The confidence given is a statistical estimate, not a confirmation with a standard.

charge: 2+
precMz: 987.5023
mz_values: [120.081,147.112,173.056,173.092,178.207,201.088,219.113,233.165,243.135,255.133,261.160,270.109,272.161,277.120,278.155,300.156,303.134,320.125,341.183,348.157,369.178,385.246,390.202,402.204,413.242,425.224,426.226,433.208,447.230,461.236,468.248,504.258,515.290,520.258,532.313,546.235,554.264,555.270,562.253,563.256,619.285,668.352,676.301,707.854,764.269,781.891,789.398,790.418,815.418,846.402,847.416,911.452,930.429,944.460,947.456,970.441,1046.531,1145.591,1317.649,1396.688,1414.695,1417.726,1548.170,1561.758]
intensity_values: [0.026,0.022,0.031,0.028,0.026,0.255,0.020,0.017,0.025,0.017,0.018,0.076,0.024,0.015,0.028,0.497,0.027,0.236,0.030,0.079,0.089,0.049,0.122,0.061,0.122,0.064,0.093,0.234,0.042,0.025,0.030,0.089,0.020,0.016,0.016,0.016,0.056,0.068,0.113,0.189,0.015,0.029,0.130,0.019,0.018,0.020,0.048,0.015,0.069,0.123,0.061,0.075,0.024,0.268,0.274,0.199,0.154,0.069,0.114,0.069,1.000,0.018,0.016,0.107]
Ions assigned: {"y14": 1414.695, "b3": 300.156, "y9": 947.456, "b2": 201.088, "y10": 1046.531, "y6": 676.301, "y8": 846.402, "b4": 413.242, "y13": 1317.649, "y15": 1561.758, "y4": 504.258, "internal PGDV": 369.178, "internal PGD": 270.109, "y14-H2O": 1396.688, "y11": 1145.591, "a4": 385.246, "y7": 789.398, "y3": 447.230, "internal GD": 173.056, "internal PGDVV": 468.248, "a2": 173.092, "Imm-F": 120.081, "a3": 272.161, "y9-NH3": 930.429, "y1": 147.112, "y14++": 707.854, "internal LF": 261.160, "internal LF-CO": 233.165, "y5": 619.285}
Best match: AEVLFPGDVVTGLGDGNWK
Probability correct: 99%
Modified residues: none | Molecular formula: C90H136N22O28 | Theoretical neutral mass: 1972.9894 Da | Error: +0.3 ppm | Share of listed intensity explained: 60% | From protein: Protein mini spindles isoform X1 (LOC113499822, A0A7E5W6N2) | Protein positions: 575-593 | Species: Trichoplusia ni | Observed mass: 1972.990 Da | Stretches of unproven order: A1-E2, G7-D8, N17-W18

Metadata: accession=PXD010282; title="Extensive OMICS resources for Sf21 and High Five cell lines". The study covers Spodoptera frugiperda and Trichoplusia ni. Enzyme used for proteolysis: trypsin. Fragments with a clear isotope pattern were recalculated as singly charged ions.